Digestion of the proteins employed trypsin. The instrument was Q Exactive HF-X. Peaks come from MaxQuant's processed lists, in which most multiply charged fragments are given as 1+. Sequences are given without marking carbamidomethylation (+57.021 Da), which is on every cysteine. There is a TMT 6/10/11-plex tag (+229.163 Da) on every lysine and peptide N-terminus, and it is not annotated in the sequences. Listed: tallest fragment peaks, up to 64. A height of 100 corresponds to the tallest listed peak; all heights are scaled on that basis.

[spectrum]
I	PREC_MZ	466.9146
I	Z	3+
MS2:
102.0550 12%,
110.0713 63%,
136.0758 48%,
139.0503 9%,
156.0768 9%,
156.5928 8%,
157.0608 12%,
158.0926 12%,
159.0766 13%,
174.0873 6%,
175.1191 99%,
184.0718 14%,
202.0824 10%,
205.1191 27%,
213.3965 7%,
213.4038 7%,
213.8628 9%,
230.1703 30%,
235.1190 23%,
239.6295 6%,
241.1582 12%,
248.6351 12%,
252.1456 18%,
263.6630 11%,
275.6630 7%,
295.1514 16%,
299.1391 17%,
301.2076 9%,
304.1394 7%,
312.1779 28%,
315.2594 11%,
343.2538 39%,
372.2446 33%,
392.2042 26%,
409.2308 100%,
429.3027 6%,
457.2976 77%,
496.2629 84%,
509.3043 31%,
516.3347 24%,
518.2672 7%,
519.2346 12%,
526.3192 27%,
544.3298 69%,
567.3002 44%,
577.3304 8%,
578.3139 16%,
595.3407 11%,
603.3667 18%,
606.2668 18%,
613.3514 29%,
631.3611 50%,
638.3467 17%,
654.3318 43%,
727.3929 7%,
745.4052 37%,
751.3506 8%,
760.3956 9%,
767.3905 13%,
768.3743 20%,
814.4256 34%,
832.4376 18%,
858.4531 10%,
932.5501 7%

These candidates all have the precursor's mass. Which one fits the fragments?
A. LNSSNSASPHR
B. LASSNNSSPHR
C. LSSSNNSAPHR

A (LNSSNSASPHR).

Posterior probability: 0.99
Annotated peaks:
mz,ion
110.07,immonium H
156.59,y2++
158.09,y1-NH3
159.08,SA internal
174.09,NS-CO internal
175.12,y1
184.07,NS-H2O internal
202.08,NS internal
205.12,y3++
230.17,intact tag
235.12,PH internal
239.63,y4-H2O++
248.64,y4++
295.15,y2-NH3
312.18,y2
315.26,a1
343.25,b1
392.20,y3-NH3
409.23,y3
429.30,a2
457.30,b2
496.26,y4
516.33,a3
526.32,b3-H2O
544.33,b3
567.30,y5
603.37,a4
613.35,b4-H2O
631.36,b4
654.33,y6
727.39,b5-H2O
745.41,b5
751.35,y7-NH3
768.37,y7
814.43,b6-H2O
832.44,b6